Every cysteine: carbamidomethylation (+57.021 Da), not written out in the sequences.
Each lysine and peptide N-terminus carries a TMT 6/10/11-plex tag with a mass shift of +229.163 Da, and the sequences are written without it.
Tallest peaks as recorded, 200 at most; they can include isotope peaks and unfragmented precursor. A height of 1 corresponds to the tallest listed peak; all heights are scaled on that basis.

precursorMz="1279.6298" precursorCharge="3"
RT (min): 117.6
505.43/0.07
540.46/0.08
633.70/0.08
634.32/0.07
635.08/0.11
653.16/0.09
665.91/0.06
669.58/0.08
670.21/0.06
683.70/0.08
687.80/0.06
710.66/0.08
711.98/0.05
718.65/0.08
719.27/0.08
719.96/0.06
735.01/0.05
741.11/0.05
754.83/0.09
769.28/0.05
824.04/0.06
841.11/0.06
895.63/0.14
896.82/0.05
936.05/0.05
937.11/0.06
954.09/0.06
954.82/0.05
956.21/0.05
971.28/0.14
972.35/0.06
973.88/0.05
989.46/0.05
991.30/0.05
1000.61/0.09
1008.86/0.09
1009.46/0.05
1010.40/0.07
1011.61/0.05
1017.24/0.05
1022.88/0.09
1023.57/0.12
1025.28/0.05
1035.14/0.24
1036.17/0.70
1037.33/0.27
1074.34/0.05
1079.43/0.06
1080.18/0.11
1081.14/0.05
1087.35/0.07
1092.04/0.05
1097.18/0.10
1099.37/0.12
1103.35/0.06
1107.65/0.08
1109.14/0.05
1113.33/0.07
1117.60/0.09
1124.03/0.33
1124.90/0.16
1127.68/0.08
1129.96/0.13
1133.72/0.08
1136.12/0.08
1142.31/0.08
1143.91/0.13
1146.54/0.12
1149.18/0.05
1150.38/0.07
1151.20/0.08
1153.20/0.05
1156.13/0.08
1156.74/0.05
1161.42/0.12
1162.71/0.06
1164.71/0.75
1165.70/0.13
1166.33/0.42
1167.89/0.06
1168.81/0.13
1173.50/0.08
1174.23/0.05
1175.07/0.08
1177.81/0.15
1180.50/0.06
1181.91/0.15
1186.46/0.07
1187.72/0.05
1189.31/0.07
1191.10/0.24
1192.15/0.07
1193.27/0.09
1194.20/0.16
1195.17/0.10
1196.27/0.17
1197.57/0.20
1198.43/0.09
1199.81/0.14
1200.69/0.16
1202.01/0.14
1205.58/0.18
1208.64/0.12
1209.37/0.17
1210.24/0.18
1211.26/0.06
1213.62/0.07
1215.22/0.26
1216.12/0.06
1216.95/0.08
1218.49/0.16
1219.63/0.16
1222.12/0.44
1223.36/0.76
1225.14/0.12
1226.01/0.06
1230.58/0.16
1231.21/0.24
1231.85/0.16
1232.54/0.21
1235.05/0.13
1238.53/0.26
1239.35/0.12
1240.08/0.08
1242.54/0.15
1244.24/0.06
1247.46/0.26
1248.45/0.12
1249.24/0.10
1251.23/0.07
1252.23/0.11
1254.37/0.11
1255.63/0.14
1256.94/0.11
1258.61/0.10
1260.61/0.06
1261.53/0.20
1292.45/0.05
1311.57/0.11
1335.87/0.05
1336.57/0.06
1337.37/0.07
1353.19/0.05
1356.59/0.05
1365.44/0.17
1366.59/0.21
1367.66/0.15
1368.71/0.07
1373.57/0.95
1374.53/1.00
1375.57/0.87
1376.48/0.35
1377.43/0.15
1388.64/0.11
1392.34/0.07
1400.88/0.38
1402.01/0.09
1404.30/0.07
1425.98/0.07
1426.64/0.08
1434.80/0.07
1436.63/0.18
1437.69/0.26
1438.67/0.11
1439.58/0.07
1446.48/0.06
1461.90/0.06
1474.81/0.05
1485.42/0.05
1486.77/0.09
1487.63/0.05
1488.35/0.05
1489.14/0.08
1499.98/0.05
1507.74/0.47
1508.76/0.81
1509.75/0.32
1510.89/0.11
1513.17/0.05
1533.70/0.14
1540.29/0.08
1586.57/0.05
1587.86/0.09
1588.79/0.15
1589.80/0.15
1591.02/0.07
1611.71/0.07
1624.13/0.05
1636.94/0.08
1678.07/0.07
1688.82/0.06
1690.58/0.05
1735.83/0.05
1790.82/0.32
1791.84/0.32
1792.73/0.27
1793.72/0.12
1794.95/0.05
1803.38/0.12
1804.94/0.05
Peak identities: 1373.57 is y13, 1486.77 is y14, 1587.86 is y15, 1080.18 is y20 2+, 1199.81 is y23 2+, 1235.05 is y24 2+, 1009.46 is b6, 1209.37 is b8, 633.70 is b9 2+, 1436.63 is b11, 1507.74 is b12, 1790.82 is b15, 1008.86 is b17 2+, 1124.03 is b19 2+, 1231.21 is b21 2+, 1258.61 is y12-H2O, 1222.12 is b21-H2O 2+, 1374.53 is y13 M+1, 1487.63 is y14 M+1, 1791.84 is b15 M+1
Proposed peptides:
1) HQQEQEAEGVAAPADPEMVTLPLQPSSTM[Oxidation]GQVGR isolated at M+3: 0.50
2) HQQEQEAEGVAAPADPEMVTLPLQP[Oxidation]SSTMGQVGR isolated at M+3: 0.10
3) anything else: 0.40
The site of the modification is ambiguous.
Observed mass: 3835.868 Da (M+3 peak)

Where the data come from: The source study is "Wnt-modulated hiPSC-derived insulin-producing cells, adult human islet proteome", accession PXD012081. Origin (species): Homo sapiens. Sample conditions: run type: fraction series; material: hiPSC-derived pancreatic endocrine cells and adult pancreatic islets (mixed in TMT pool); extract: basic pH reversed-phase peptide fraction. Proteolytic enzyme: trypsin. The measurements used Orbitrap Fusion as the mass spectrometer and CID for fragmentation. Fragment m/z values are accurate only to about 0.5.